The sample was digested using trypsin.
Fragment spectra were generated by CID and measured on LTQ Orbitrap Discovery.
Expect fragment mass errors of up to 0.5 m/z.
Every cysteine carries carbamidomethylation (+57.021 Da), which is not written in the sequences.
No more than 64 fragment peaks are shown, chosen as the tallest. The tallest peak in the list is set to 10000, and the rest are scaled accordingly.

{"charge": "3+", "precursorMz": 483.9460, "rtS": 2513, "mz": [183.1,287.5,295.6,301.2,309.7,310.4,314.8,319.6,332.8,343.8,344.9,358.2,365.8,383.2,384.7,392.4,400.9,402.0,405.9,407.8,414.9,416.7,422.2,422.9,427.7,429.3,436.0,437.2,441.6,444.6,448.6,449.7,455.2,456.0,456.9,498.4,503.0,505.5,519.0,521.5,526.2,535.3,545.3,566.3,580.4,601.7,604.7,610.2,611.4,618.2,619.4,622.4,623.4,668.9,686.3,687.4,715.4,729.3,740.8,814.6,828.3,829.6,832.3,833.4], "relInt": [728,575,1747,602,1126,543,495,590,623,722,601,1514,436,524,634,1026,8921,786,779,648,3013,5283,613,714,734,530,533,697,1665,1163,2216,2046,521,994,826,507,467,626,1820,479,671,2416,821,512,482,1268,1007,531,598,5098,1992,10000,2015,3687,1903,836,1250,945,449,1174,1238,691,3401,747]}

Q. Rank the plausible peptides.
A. IKNVM(+31.99)PLSAGLFK
Estimated probability: 90%

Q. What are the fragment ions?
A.
622.4: y6
416.7: y8^2
618.2: b5
668.9: y12^2
832.3: y8
414.9: b7^2
535.3: y5
623.4: y6+i
619.4: b5+i
358.2: b6^2
715.4: b6
828.3: b7
309.7: b5^2
604.7: y11^2
833.4: y8+i
437.2: b4-H2O
455.2: b4
498.4: y9^2

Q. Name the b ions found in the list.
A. b4, b5, b6 and b7.

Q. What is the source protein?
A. Ryanodine receptor 2 (Ryr2, E9Q401), residues 1561 to 1573.

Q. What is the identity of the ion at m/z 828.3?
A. What appears at m/z 828.3 is b7, namely the first 7 residues (IKNVMPL), charge 1+.

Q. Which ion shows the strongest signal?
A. That peak, m/z 622.4, is y6: the last 6 residues (SAGLFK), charge 1+.